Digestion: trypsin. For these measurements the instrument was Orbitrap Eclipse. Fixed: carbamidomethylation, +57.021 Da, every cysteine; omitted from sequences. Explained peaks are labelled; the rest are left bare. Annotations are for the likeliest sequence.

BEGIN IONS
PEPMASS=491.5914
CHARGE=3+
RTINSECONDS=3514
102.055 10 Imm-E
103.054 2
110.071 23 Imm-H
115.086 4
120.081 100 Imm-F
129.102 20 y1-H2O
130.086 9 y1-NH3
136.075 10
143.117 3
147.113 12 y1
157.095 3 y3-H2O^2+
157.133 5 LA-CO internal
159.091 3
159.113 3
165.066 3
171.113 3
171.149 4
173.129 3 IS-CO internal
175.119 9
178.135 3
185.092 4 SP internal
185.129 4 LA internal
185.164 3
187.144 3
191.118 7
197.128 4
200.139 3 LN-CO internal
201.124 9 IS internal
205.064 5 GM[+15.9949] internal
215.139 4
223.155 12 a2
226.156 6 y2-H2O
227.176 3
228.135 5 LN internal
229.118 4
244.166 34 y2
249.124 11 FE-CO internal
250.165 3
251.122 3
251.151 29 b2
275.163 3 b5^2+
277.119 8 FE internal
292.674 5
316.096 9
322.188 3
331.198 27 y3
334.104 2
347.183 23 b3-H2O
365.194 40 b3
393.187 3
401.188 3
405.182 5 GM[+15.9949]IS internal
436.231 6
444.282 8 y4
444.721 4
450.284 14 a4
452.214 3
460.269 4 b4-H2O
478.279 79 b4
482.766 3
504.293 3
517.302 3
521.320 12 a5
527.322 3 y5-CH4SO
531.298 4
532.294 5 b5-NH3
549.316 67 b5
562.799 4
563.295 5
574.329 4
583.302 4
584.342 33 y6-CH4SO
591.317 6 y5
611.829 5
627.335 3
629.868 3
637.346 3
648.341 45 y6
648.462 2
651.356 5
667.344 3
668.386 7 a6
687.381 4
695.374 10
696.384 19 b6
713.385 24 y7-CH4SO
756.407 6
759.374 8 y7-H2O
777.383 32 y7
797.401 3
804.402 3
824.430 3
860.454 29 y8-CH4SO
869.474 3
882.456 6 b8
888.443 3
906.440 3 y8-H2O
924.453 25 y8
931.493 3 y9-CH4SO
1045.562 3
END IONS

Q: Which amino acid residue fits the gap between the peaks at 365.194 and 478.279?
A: Peak-to-peak difference 113.085; matches leucine or isoleucine (L/I), residue mass 113.084.

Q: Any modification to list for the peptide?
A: Yes, specifically oxidation on M9.

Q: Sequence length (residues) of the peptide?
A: Peptide length = 13 residues.

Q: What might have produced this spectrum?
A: HLNLAFEGM[+15.9949]ISPK
Confidence: confident, 99%